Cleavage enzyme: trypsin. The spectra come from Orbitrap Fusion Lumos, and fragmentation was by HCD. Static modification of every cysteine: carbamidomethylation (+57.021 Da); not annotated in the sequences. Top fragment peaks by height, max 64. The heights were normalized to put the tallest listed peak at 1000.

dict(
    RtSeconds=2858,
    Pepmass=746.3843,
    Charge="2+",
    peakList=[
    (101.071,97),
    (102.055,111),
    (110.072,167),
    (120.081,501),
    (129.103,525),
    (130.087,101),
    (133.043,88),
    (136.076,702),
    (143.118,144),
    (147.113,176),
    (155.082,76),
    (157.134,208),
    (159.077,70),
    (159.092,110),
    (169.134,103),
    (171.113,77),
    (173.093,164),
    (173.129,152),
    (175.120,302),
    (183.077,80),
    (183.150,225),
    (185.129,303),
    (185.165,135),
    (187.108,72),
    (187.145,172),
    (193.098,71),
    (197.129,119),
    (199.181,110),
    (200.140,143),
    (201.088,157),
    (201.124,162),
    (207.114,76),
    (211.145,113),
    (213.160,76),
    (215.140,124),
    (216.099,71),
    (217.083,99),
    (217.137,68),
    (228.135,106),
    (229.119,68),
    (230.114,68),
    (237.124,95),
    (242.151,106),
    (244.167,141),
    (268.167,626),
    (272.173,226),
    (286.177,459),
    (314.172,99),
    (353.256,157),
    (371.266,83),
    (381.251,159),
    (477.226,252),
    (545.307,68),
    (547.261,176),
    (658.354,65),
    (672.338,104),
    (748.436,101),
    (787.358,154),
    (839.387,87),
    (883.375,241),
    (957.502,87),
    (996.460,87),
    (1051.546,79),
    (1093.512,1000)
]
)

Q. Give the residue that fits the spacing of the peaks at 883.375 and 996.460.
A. The two peaks differ by 113.085; this matches leucine or isoleucine (L/I), residue mass 113.084.

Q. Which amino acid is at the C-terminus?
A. R = arginine.

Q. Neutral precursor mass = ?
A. First m/z − 1.00728, then × 2: 1490.754 Da.

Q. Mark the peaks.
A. {"175.12": "y1", "477.23": "y4", "883.38": "y8", "996.46": "y9", "1093.51": "y10", "547.26": "y10^2+", "185.13": "b2", "286.18": "b3", "268.17": "b3-H2O", "381.25": "b4-H2O", "157.13": "a2", "143.12": "internal IG-CO", "155.08": "internal AT-H2O", "171.11": "internal IG", "173.09": "internal AT", "183.15": "internal IP-CO", "187.15": "internal TI-CO", "197.13": "internal TI-H2O", "211.15": "internal IP", "215.14": "internal TI", "136.08": "immonium Y"}

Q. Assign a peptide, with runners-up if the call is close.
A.
  IATIPIGYADGMNR (very high, 99%)

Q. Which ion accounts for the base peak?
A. The ion at m/z 1093.512 is y10, corresponding to the last 10 residues (PIGYADGMNR), charge 1+.